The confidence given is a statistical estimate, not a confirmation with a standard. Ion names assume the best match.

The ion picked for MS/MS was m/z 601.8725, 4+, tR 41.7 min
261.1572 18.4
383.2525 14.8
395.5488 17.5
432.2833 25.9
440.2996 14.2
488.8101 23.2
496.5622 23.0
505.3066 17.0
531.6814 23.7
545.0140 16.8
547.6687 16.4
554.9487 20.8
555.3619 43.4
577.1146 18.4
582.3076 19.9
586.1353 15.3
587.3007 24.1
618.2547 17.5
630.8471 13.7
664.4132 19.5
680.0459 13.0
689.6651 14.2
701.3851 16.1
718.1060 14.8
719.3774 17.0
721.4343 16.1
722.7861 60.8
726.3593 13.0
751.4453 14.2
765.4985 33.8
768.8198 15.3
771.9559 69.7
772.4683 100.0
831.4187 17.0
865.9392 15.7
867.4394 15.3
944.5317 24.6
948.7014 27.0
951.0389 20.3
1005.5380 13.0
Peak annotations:
ion	m/z
y5	555.3619
y7 +PL	765.4985
y7 2+	383.2525
y21 3+	722.7861
b15 2+	771.9559
int(LGIR)	440.2996
Peptide: THLGIRLPLRSGLAGPPLGLRLP (confidence 60%); alternatively anything else (confidence 40%)

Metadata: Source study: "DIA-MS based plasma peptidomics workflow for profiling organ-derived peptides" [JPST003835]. The sample under study is from Mus musculus. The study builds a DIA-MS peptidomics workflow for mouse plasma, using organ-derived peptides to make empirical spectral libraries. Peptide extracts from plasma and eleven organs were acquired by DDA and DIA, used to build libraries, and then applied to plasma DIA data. Recorded for this sample: material: cerebellum; extract: endogenous peptide extract. The peptides under study were measured in the absence of a protease digestion step. Spectra from timsTOF HT.